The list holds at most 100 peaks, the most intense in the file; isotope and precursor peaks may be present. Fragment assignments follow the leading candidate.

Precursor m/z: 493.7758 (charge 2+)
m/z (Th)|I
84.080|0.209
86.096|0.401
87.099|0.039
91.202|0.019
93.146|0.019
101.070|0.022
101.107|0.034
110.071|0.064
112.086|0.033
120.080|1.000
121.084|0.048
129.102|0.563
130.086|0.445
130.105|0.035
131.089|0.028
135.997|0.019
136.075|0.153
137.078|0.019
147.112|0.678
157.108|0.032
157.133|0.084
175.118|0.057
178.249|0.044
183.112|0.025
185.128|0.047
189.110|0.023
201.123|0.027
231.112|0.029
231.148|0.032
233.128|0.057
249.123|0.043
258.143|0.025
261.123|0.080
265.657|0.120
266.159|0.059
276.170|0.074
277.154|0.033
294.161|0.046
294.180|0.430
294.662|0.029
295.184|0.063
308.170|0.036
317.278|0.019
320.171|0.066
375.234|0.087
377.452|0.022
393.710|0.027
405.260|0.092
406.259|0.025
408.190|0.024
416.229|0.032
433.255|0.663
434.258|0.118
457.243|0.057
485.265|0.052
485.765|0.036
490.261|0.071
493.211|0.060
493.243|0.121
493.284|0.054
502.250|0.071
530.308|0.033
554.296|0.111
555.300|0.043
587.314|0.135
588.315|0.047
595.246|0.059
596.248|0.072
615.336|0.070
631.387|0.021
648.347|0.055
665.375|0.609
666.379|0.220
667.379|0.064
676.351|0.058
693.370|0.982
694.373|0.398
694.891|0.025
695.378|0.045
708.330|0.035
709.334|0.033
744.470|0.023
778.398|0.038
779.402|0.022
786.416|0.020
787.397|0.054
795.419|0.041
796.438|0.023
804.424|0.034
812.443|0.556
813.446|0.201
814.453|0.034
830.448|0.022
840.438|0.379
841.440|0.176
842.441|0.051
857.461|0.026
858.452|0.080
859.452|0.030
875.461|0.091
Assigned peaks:
- F immonium, 120.080
- b5, 693.370
- y1, 147.112
- b3, 433.255
- a5, 665.375
- y1-H2O, 129.102
- a6, 812.443
- y1-NH3, 130.086
- y2, 294.180
- L/I immonium, 86.096
- b5 M+1, 694.373
- b6, 840.438
- a5 M+1, 666.379
- K-NH3 immonium, 84.080
- a6 M+1, 813.446
- b6 M+1, 841.440
- Y immonium, 136.075
- b4^2, 265.657
- b3 M+1, 434.258
- y4, 554.296
- a3, 405.260
- internal-PY, 261.123
- y2-H2O, 276.170
- b2, 320.171
- a5 M+2, 667.379
- y2 M+1, 295.184
- b4^2 M+1, 266.159
- y3, 457.243
- internal-PY-CO, 233.128
- prec-NH3^2, 485.265
- b6 M+2, 842.441
- F immonium M+1, 121.084
- b5 M+2, 695.378
- y4 M+1, 555.300
- L/I immonium M+1, 87.099
- prec-NH3^2 M+1, 485.765
- y1-H2O M+1, 130.105
- a6 M+2, 814.453
- K immonium, 101.107
- R-NH3 immonium, 112.086
- y2-NH3, 277.154
- b4, 530.308
- b3-NH3, 416.229
- y1-NH3 M+1, 131.089
- a3 M+1, 406.259
- internal-PYF, 408.190
- y6, 830.448
- Y immonium M+1, 137.078
First choice: RYLPYFK
Confidence: 0.99
Runners-up: none found
Modified residues: none
Monoisotopic mass: 985.5385 Da
Matched intensity: 80%
Bond coverage: 6 of 6
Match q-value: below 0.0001
Order taken from the database: none

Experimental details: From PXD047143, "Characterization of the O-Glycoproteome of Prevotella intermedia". This one is from Prevotella intermedia ATCC 25611 = DSM 20706. Sample details: strain: ATCC 25611. The digestion used trypsin. The instrument in this experiment was Orbitrap Fusion Lumos.